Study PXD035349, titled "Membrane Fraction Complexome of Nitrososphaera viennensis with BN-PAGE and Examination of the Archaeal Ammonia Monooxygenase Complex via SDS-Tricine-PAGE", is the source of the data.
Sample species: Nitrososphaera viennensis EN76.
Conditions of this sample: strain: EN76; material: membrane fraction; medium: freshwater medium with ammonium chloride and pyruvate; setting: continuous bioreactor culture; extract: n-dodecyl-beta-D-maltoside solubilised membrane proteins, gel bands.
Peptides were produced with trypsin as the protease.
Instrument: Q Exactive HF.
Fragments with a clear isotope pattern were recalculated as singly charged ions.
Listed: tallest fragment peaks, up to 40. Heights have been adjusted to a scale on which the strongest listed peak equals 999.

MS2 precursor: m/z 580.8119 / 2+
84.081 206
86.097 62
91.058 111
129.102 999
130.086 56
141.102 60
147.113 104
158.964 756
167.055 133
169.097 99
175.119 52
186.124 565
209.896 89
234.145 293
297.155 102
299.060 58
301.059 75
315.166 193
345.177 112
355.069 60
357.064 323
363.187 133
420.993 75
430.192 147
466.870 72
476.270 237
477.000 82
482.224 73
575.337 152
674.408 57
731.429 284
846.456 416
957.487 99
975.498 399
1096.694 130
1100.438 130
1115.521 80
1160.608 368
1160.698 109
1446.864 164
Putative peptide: GKEN(deam)GVVIESK
Match confidence: 99%
Modified residues: deamidation on N4 | Chemical formula: C49H85N13O19 | Theoretical neutral mass: 1159.6085 Da | Precursor error: +0.7 ppm | Share of listed intensity explained: 66% | Bonds covered: 9 of 10 | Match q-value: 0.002
Assignments: 147.113 = y_1+ | 234.145 = y_2+ | 363.187 = y_3+ | 476.270 = y_4+ | 575.337 = y_5+ | 674.408 = y_6+ | 731.429 = y_7+ | 846.456 = y_8+ | 975.498 = y_9+ | 186.124 = b_2+ | 315.166 = b_3+ | 430.192 = b_4+ | 129.102 = y_1-H2O+ | 130.086 = y_1-NH3+ | 345.177 = y_3-H2O+ | 957.487 = y_9-H2O+ | 169.097 = b_2-NH3+ | 297.155 = b_3-H2O+ | 1160.608 = precursor+ | 84.081 = imm K-NH3 | 86.097 = imm L/I